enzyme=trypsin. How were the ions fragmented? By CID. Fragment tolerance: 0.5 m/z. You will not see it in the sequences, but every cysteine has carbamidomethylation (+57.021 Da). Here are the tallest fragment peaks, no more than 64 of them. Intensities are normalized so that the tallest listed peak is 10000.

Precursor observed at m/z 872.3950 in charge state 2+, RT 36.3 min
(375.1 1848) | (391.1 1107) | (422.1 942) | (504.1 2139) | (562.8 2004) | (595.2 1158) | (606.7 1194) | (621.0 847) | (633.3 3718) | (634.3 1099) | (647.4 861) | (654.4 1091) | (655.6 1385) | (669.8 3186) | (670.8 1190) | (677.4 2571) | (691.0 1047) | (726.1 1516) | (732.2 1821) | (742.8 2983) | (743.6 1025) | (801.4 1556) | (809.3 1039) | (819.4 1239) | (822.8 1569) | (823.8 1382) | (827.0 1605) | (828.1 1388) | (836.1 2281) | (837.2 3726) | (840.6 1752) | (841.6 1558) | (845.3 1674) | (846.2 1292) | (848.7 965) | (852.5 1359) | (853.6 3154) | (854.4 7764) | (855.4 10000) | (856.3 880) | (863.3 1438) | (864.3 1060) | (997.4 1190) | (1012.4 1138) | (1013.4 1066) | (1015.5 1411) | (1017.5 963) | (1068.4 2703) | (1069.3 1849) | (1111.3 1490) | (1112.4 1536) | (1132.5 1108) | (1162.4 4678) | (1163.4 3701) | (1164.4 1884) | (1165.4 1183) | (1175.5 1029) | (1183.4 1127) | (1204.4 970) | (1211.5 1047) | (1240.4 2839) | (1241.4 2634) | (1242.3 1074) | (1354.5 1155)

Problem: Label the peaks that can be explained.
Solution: y3 +AER 375.1, y5 +EE 633.3, y6 +V 732.2, y8 +QH 997.4, y9 +A 1068.4, y10 +D 1183.4, y12++ +LG 677.4, y13++ +M 742.8, y14++ +C 822.8, b3 +VCM 391.1, b9 1012.4, b10 +V 1111.3, y4 or b4 504.1, b11 or y11 1240.4, parent-H2O++ 863.3, y5 13C 634.3, y9 13C 1069.3

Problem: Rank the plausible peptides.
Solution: VCMLGDAQHVEEAER (prob. 0.99)

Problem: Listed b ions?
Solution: b3, b9 and b10.

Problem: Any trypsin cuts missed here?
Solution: Missed sites: 0.

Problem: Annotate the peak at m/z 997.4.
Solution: Peak m/z 997.4 -> y8: the last 8 residues (QHVEEAER), charge 1+.